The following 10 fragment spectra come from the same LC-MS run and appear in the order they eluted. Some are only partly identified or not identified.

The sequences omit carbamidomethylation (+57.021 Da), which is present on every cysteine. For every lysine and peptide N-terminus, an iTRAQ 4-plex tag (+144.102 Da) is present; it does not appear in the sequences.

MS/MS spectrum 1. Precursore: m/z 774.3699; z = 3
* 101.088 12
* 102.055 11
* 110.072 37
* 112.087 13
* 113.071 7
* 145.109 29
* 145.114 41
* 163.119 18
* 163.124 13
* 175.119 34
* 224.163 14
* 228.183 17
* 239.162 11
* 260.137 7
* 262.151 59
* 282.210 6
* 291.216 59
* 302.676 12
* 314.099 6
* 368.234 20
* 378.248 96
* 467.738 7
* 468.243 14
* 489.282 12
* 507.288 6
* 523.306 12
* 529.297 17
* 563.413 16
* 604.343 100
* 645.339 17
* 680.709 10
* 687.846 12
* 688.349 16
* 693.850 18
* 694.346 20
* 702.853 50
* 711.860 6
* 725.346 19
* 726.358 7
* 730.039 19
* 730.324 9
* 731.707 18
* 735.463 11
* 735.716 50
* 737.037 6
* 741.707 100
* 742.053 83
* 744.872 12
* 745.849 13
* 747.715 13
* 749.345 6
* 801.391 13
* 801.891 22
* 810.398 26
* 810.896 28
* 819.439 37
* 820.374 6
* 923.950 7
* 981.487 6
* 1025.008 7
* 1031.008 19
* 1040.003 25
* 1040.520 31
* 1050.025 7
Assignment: S[+79.9663]SSREKQSEDTNPESK [outside chance] or SS[+79.9663]SREKQSEDTNPESK [outside chance] or SSS[+79.9663]REKQSEDTNPESK [outside chance] or SSSREKQS[+79.9663]EDTNPESK [outside chance]
The peaks do not settle the modification site.
Marked peaks (first sequence): parent-H3PO4(3+) = 741.707, y4 = 604.343, y2 = 378.248, y1 = 291.216, b10-H3PO4(2+) = 702.853, y6 = 819.439, tag ion = 145.109, b12-H3PO4(2+) isotope = 810.896, b12-H3PO4(2+) = 810.398, b9-H3PO4(2+) = 645.339, imm(R-NH3) = 112.087, y4(2+) = 302.676, y3-H2O = 489.282, imm(E) = 102.055, y7(2+) = 467.738, y3 = 507.288

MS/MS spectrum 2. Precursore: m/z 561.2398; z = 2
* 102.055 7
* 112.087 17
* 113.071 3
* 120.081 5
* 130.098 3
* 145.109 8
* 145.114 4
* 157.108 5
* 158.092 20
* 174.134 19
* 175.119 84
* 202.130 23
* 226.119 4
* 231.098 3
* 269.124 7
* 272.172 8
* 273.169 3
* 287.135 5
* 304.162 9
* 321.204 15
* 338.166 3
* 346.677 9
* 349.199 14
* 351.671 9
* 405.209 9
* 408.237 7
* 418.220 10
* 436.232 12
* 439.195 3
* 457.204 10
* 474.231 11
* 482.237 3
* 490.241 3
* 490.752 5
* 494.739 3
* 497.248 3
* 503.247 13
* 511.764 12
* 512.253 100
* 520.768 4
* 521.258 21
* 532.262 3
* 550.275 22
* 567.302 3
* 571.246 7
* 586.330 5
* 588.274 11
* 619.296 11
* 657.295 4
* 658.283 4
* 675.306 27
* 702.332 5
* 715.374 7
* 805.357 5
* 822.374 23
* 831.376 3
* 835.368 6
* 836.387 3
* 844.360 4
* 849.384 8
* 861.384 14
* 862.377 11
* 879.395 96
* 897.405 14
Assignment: GFSNS[+79.9663]TER [secure]
Error: -1.9 ppm
Residues the ladder does not order: none
Marked peaks: parent-H3PO4(2+) = 512.253, y1 = 175.119, y6-H3PO4 = 675.306, b1 = 202.130, y7-H3PO4 = 822.374, b4 = 550.275, y1-NH3 = 158.092, a1 = 174.134, imm(R-NH3) = 112.087, a2 = 321.204, b2 = 349.199, b3 = 436.232, y5-H3PO4 = 588.274, y4-H3PO4 = 474.231, b5-H3PO4 = 619.296, b3-H2O = 418.220, y3 = 405.209, y2 = 304.162, tag ion = 145.109, b7-H3PO4 = 849.384, imm(E) = 102.055, a3 = 408.237, y1-H2O = 157.108, imm(F) = 120.081, y2-NH3 = 287.135, internal-TE = 231.098, b4-H2O = 532.262

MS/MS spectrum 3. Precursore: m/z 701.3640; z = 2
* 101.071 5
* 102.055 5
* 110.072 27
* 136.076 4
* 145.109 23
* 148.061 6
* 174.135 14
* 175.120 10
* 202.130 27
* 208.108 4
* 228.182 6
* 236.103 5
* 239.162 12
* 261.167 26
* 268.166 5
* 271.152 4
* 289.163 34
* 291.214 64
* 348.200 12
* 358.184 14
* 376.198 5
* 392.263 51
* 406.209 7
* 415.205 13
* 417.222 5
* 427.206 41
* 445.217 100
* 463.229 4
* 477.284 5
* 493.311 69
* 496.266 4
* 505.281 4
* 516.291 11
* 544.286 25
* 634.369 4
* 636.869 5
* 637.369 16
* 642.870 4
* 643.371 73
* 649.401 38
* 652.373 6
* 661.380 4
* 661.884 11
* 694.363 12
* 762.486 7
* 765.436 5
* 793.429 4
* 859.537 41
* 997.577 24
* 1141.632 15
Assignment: GSSS[+79.9663]PLGVTTK [probable]
Error: -1.5 ppm
Residues the ladder does not order: G7-V8
Marked peaks: b4-H3PO4 = 445.217, y3 = 493.311, y1 = 291.214, y2 = 392.263, y7 = 859.537, y5 = 649.401, b2 = 289.163, b1 = 202.130, a2 = 261.167, tag ion = 145.109, b3-H2O = 358.184, a1 = 174.135, a3 = 348.200, y6 = 762.486, parent-H3PO4(2+) = 652.373, internal-PLG = 268.166, b3 = 376.198, b2-H2O = 271.152

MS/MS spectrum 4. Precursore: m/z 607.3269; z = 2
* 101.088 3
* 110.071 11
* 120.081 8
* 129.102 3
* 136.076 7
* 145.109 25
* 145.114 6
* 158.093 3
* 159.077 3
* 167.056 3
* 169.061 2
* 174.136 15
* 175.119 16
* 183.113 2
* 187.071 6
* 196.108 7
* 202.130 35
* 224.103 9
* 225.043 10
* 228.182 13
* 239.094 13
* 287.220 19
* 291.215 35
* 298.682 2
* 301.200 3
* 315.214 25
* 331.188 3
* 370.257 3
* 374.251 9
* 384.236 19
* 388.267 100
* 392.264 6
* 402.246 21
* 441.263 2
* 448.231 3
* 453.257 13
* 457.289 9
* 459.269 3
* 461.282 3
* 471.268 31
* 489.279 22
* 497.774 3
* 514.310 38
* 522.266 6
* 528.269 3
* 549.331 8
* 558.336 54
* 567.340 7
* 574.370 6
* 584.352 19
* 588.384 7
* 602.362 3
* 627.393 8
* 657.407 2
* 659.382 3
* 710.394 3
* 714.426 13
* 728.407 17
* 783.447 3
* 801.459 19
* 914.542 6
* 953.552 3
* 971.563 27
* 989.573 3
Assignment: GLSSLGS[+79.9663]PK [secure]
Error: +2.8 ppm
Residues the ladder does not order: none
Marked peaks: y2 = 388.267, parent-H3PO4(2+) = 558.336, y4-H3PO4 = 514.310, b1 = 202.130, y1 = 291.215, b4-H2O = 471.268, tag ion = 145.109, b2 = 315.214, b4 = 489.279, b3 = 402.246, y7-H3PO4 = 801.459, b5-H2O = 584.352, a2 = 287.220, b3-H2O = 384.236, b7-H3PO4 = 728.407, a1 = 174.136, y6-H3PO4 = 714.426, a3 = 374.251, y3-H3PO4 = 457.289, y5-H3PO4 = 627.393, a5 = 574.370, y8-H3PO4 = 914.542, y2-H2O = 370.257, a4 = 461.282, b6 = 659.382, b5 = 602.362

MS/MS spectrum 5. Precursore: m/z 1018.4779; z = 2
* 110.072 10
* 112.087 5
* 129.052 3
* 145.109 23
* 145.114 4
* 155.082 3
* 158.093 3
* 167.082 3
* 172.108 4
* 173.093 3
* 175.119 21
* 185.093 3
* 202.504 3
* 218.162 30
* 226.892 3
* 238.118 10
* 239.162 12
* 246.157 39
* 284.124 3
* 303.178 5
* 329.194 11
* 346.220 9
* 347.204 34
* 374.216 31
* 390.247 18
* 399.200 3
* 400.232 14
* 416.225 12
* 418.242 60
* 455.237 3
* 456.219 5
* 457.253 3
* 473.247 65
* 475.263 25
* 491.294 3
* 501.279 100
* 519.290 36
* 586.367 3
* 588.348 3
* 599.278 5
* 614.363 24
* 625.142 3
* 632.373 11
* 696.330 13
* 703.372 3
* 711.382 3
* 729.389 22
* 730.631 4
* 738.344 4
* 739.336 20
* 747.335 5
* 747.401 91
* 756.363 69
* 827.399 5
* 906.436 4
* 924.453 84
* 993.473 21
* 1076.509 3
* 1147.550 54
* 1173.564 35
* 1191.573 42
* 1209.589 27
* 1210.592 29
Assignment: TTATLDPTS[+79.9663]PAPGEGPSGR [probable]
Error: +1.5 ppm
Residues the ladder does not order: P7-S9, P12-E14, P16-G18
Marked peaks: b4-H2O = 501.279, b6 = 747.401, y10 = 924.453, y8 = 756.363, y5 = 473.247, b3 = 418.242, y13-H3PO4 = 1191.573, b1 = 246.157, b4 = 519.290, b2 = 347.204, a1 = 218.162, b5-H2O = 614.363, tag ion = 145.109, b6-H2O = 729.389, y11-H3PO4 = 993.473, y1 = 175.119, y8-NH3 = 739.336, a3 = 390.247, b3-H2O = 400.232, y4 = 416.225, b5 = 632.373, b2-H2O = 329.194, imm(R-NH3) = 112.087, y5-NH3 = 456.219, y9 = 827.399, y10-H2O = 906.436, internal-PGE = 284.124, a4 = 491.294, y5-H2O = 455.237, y4-NH3 = 399.200, internal-TA = 173.093, internal-PG = 155.082, y1-NH3 = 158.093, internal-PS = 185.093, internal-PS-H2O = 167.082

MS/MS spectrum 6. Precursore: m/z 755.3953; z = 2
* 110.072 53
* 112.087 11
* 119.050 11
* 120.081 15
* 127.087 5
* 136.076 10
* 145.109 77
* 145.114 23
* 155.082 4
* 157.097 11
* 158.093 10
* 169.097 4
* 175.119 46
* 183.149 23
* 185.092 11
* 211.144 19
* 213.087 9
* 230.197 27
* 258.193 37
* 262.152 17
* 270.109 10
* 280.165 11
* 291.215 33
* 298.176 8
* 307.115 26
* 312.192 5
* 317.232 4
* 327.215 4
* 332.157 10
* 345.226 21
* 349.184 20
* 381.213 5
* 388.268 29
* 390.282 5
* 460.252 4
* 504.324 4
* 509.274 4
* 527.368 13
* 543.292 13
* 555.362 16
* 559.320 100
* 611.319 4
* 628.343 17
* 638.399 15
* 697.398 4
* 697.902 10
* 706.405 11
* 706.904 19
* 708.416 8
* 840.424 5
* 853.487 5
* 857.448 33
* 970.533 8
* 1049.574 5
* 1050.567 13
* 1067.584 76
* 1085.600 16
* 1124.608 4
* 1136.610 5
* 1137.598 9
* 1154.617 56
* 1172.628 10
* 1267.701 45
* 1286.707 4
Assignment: LSPLTQS[+79.9663]PLSSR [secure]
Error: +2.6 ppm
Residues the ladder does not order: P3-L4, T5-S7, P8-L9
Marked peaks: y5 = 559.320, tag ion = 145.109, y10-H3PO4 = 1067.584, y11-H3PO4 = 1154.617, y1 = 175.119, b1 = 258.193, y8-H3PO4 = 857.448, a1 = 230.197, internal-PL-CO = 183.149, b2 = 345.226, y3 = 349.184, parent-H3PO4(2+) isotope = 706.904, internal-PL = 211.144, y2 = 262.152, y6-H3PO4 = 628.343, b4 = 555.362, b5-H2O = 638.399, a4 = 527.368, parent-H3PO4(2+) = 706.405, internal-SPL-H2O = 280.165, internal-SP = 185.092, internal-SP-CO = 157.097, imm(R-NH3) = 112.087, y3-NH3 = 332.157, y1-NH3 = 158.093, y9-H3PO4 = 970.533, internal-SPL = 298.176, b7-H3PO4 = 853.487, internal-PLT = 312.192, a2 = 317.232, b2-H2O = 327.215

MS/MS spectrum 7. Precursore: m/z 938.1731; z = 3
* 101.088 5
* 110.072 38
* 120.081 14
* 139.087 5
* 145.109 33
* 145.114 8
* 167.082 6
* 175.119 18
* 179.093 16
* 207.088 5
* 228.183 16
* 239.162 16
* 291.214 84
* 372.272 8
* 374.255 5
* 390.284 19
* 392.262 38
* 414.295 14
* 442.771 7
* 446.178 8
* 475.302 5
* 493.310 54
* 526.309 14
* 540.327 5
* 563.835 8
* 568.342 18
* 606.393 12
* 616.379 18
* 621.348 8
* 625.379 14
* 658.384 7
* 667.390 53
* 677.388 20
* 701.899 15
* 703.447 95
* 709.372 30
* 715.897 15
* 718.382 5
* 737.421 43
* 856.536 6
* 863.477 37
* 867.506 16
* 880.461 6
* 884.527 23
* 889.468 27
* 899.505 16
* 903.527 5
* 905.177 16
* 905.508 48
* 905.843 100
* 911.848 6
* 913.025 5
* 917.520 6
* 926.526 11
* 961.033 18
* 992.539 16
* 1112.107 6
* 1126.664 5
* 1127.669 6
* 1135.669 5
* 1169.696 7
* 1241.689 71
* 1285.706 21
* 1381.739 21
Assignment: LREVIEIEDAS[+79.9663]PTKCPITTK [probable]
Error: +5.5 ppm
Residues the ladder does not order: L1-R2, E3-E6, I7-E8, A10-S11, P12-T13
Marked peaks: parent-H3PO4(3+) isotope = 905.843, y5 = 703.447, y1 = 291.214, b9 = 1241.689, y3 = 493.310, y9(2+) = 667.390, parent-H3PO4(3+) = 905.508, y11-H3PO4(2+) = 737.421, y2 = 392.262, y6 = 863.477, tag ion = 145.109, b6 = 884.527, b11-H3PO4 = 1381.739, y7(2+) = 568.342, b6-NH3 = 867.506, y10-H3PO4(2+) = 701.899, b2 = 414.295, b3-NH3 = 526.309, b4-NH3 = 625.379, y4 = 606.393, b14-H3PO4(2+) = 926.526, b8(2+) = 563.835, b9(2+) = 621.348, y9-H2O(2+) = 658.384, b6(2+) = 442.771, b8 isotope = 1127.669, a6 = 856.536, y7 = 1135.669, b8 = 1126.664, y3-H2O = 475.302, y2-H2O = 374.255

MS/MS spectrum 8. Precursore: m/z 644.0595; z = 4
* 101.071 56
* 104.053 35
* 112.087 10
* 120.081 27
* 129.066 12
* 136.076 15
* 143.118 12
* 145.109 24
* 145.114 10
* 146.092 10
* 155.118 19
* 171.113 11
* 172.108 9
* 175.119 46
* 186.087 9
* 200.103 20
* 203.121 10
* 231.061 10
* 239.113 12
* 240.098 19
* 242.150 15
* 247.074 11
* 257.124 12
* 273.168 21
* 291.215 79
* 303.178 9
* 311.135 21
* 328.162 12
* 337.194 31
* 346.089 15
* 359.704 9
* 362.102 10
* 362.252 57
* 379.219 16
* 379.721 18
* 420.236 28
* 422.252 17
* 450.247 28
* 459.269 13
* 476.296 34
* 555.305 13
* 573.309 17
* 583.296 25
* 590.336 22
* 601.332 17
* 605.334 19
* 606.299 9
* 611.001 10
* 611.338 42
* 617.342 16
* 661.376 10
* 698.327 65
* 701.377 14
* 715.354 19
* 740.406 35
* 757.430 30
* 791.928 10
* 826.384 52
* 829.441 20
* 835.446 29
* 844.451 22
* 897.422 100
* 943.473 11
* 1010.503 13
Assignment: QFYDQALQQAVMDDDANNAK [secure]
Error: -0.7 ppm
Residues the ladder does not order: Q8-D15
Marked peaks: b6 = 897.422, y1 = 291.215, b4 = 698.327, y2 = 362.252, imm(Q) = 101.071, b5 = 826.384, imm(M) = 104.053, y3 = 476.296, b2 = 420.236, imm(F) = 120.081, b3 = 583.296, tag ion = 145.109, y4 = 590.336, b1 = 273.168, internal-QA = 200.103, y4-NH3 = 573.309, internal-DDD = 346.089, imm(Y) = 136.076, internal-LQ = 242.150, b7 = 1010.503, y3-NH3 = 459.269, a3 = 555.305, internal-QQ = 257.124, internal-AV-CO = 143.118, internal-QQA = 328.162, internal-AV = 171.113, internal-MD = 247.074, y5 = 661.376, internal-MDD = 362.102, internal-DD = 231.061, internal-QA-CO = 172.108, internal-AN = 186.087

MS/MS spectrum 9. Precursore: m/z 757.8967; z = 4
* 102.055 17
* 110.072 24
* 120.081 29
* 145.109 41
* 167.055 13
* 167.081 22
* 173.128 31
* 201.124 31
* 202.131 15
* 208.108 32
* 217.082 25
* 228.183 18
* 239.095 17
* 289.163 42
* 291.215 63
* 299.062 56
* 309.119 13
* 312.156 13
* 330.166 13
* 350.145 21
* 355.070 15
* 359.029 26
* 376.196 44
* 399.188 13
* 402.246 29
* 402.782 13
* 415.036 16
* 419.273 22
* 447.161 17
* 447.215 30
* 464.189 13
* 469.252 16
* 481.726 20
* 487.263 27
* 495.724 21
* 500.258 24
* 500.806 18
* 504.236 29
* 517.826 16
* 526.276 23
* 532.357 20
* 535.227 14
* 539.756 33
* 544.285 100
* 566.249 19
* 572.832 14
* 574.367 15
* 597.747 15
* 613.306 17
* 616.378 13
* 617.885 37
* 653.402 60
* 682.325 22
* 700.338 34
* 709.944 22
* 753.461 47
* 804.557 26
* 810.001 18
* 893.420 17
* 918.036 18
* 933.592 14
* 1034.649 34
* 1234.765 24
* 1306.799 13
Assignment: GSPTGSS[+79.9663]PNNASELSLASLTEKIQK [favoured] or GSPTGS[+79.9663]SPNNASELSLASLTEKIQK [outside chance]
The peaks do not settle the modification site.
Marked peaks (first sequence): b5 = 544.285, y1 = 291.215, y9(2+) = 653.402, y11(2+) = 753.461, b2 = 289.163, tag ion = 145.109, y8(2+) = 617.885, y6 = 1034.649, b7-H3PO4 = 700.338, internal-LS-CO = 173.128, internal-LS = 201.124, y2-NH3 = 402.246, b4 = 487.263, y4 = 804.557, internal-SE = 217.082, y8 = 1234.765, b5-H2O = 526.276, y2 = 419.273, y10(2+) = 709.944, y3 = 532.357, y12(2+) = 810.001, y14(2+) = 918.036, b6-H2O = 613.306, imm(E) = 102.055, b4-H2O = 469.252, y6(2+) = 517.826, b1 = 202.131, y7(2+) = 574.367, y5 = 933.592, y4(2+) = 402.782, internal-SEL-H2O = 312.156, internal-SEL = 330.166, internal-LTEK = 616.378

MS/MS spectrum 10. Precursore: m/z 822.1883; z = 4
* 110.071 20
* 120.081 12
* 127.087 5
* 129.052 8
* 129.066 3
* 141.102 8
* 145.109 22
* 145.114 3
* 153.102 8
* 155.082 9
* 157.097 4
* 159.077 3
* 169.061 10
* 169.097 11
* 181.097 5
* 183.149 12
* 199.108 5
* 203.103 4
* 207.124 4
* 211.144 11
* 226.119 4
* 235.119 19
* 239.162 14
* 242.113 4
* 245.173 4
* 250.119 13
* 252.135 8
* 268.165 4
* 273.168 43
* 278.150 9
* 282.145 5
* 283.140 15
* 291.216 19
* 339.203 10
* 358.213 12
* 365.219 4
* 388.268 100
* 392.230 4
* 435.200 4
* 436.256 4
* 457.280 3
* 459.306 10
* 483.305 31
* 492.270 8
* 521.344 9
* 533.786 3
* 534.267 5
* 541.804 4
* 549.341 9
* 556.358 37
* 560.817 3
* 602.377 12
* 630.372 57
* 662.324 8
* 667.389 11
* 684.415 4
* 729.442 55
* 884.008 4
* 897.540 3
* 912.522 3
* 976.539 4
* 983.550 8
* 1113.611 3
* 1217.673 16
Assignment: QPLFVPANSGPST[+79.9663]PPGLALPHAEVQPAPK [uncertain] or QPLFVPANS[+79.9663]GPSTPPGLALPHAEVQPAPK [uncertain] or QPLFVPANSGPS[+79.9663]TPPGLALPHAEVQPAPK [outside chance]
The peaks do not settle the modification site.
Marked peaks (first sequence): y2 = 388.268, b4 = 630.372, b5 = 729.442, b1 = 273.168, y4 = 556.358, b3 = 483.305, tag ion = 145.109, imm(H) = 110.071, y1 = 291.216, internal-PH = 235.119, y10 = 1217.673, internal-PAN = 283.140, imm(F) = 120.081, a4 = 602.377, internal-PLF = 358.213, internal-PL-CO = 183.149, internal-PA = 169.097, y5-NH3 = 667.389, internal-PL = 211.144, internal-PGLA = 339.203, y3 = 459.306, internal-PPGLAL = 549.341, internal-GP = 155.082, internal-PA-CO = 141.102, internal-PHAEVQ = 662.324, internal-PPG = 252.135, internal-GP-CO = 127.087, internal-PHAEV = 534.267, y5 = 684.415, internal-PPGLA = 436.256, internal-PHAE = 435.200, internal-VPA = 268.165, internal-SGP = 242.113, internal-PH-CO = 207.124, a1 = 245.173, internal-PPGL = 365.219, internal-QP = 226.119, y9(2+) = 560.817, internal-PLFV = 457.280, y7 = 912.522, b7 = 897.540

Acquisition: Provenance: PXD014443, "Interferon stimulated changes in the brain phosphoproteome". The sample under study is from Mus musculus. Urea/thiourea lysis, reduction/alkylation, trypsin digestion, 4-plex iTRAQ labelling, phosphopeptide enrichment into single, multi and non-phosphorylated pools, offline HILIC fractionation (10 fractions), DDA on Q Exactive Plus. Conditions of this sample: material: primary astrocytes; extract: singly phosphorylated peptides; fraction: 2. Peptides were generated by digestion with trypsin.